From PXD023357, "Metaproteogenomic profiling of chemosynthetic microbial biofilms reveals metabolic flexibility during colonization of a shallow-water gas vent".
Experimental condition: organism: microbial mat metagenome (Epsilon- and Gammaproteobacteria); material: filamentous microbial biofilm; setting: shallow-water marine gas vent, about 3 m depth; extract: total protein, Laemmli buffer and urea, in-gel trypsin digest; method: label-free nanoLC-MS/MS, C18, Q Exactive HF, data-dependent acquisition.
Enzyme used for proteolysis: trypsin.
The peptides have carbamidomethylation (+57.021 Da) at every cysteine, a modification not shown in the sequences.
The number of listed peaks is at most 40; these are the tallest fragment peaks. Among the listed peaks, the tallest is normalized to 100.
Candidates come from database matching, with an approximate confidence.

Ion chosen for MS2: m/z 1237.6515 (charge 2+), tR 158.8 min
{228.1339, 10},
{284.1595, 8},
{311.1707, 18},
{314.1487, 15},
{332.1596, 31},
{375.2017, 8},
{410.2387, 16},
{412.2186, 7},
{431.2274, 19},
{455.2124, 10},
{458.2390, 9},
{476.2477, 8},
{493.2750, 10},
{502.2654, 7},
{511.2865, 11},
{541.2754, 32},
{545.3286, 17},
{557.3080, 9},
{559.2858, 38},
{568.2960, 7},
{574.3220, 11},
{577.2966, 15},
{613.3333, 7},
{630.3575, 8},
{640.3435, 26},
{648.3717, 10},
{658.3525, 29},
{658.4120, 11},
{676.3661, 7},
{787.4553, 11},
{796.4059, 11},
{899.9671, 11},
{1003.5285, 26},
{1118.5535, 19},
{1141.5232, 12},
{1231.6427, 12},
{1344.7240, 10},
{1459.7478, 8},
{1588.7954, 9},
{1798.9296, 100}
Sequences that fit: {"FTTVAGVPIEDLLDSEEIGEIVK": "99%"}
Molecular formula: C111H180N24O39
Monoisotopic mass: 2473.2840 Da
Mass error: +1.8 ppm
Intensity explained: 65%
Observed mass: 2473.288 Da
Order not fixed by the main ion series: F1-G6, P8-I9, S15-E16, G19-K23
Labelled peaks:
{228.1339, 10} <int(VAG)>,
{284.1595, 8} <none>,
{311.1707, 18} <none>,
{314.1487, 15} <none>,
{332.1596, 31} <b3-18>,
{375.2017, 8} <none>,
{410.2387, 16} <none>,
{412.2186, 7} <none>,
{431.2274, 19} <b4-18>,
{455.2124, 10} <int(PIED)>,
{458.2390, 9} <none>,
{476.2477, 8} <none>,
{493.2750, 10} <none>,
{502.2654, 7} <b5-18>,
{511.2865, 11} <none>,
{541.2754, 32} <none>,
{545.3286, 17} <y5>,
{557.3080, 9} <none>,
{559.2858, 38} <b6-18>,
{568.2960, 7} <int(PIEDL)>,
{574.3220, 11} <none>,
{577.2966, 15} <b6>,
{613.3333, 7} <none>,
{630.3575, 8} <none>,
{640.3435, 26} <none>,
{648.3717, 10} <a7>,
{658.3525, 29} <b7-18>,
{658.4120, 11} <y6>,
{676.3661, 7} <b7>,
{787.4553, 11} <y7>,
{796.4059, 11} <none>,
{899.9671, 11} <y16^2+>,
{1003.5285, 26} <y9>,
{1118.5535, 19} <y10>,
{1141.5232, 12} <none>,
{1231.6427, 12} <y11>,
{1344.7240, 10} <y12>,
{1459.7478, 8} <y13>,
{1588.7954, 9} <y14>,
{1798.9296, 100} <y16>